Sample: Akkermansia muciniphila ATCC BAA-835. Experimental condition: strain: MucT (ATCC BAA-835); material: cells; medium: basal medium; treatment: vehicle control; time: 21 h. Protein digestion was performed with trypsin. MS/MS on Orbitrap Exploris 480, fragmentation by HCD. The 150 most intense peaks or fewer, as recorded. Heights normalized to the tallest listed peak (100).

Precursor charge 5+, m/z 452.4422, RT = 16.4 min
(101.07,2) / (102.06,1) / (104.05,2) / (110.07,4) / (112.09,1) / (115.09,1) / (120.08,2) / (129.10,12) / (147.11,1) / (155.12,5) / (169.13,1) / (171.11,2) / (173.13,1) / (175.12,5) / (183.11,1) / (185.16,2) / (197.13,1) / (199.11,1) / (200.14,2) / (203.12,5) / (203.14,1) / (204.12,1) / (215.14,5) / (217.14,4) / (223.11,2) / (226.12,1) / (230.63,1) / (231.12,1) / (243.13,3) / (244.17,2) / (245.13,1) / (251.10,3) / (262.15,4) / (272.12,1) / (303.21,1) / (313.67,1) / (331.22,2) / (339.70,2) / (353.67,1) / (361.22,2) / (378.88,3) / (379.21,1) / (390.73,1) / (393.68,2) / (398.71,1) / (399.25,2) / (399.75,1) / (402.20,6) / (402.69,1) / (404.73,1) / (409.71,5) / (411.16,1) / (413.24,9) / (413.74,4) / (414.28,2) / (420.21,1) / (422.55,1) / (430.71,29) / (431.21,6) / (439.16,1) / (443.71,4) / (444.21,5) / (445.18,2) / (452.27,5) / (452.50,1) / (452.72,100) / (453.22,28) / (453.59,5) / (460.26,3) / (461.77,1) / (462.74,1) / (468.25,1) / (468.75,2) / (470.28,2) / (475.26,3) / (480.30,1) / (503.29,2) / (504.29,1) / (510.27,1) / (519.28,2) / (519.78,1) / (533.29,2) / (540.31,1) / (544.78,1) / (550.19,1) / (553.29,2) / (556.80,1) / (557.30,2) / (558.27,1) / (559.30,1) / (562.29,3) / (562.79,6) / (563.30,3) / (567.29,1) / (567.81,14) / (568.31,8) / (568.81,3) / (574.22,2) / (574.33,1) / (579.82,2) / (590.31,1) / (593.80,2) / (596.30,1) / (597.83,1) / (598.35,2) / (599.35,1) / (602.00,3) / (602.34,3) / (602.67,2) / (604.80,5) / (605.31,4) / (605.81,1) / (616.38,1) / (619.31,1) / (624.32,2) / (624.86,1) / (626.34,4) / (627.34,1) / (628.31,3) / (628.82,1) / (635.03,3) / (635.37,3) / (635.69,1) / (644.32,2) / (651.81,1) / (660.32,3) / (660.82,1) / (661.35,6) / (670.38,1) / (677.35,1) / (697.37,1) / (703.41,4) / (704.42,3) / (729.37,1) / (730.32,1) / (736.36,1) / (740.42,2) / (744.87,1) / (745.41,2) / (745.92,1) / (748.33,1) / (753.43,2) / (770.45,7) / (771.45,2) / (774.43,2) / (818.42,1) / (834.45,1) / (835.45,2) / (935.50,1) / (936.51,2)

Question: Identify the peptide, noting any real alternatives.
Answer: KAPARPGFPQGEDHPVVNVSR, near certain

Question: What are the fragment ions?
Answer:
* 413.24 = b8++
* 770.45 = y7+
* 604.80 = y11++
* 175.12 = y1+
* 110.07 = immonium H
* 626.34 = internal PARPGF
* 413.74 = b8++ iso1
* 262.15 = y2+
* 605.31 = y11++ iso1
* 562.29 = b16+++
* 475.26 = y4+
* 660.32 = y12-NH3++
* 200.14 = b2+
* 771.45 = y7+ iso1
* 753.43 = y7-NH3+
* 339.70 = b7++
* 361.22 = y3+
* 557.30 = y5-NH3+
* 101.07 = immonium Q
* 120.08 = immonium F
* 627.34 = internal PARPGF iso1
* 439.16 = internal GEDH
* 183.11 = b2-NH3+
* 574.33 = y5+
* 660.82 = y12-NH3++ iso1
* 744.87 = b14++
* 461.77 = b9++
* 605.81 = y11++ iso2
* 102.06 = immonium E
* 404.73 = b8-NH3++
* 112.09 = immonium R-NH3
* 736.36 = b14-NH3++
* 567.29 = y10-H2O++
Another precursor seems to contribute: VMSTTMSIAEKR (3+), giving b2+ 231.12, y2+ 303.21, y4+ 503.29, y5+ 616.38, y6+ 703.41, y7+ 834.45, y8+ 935.50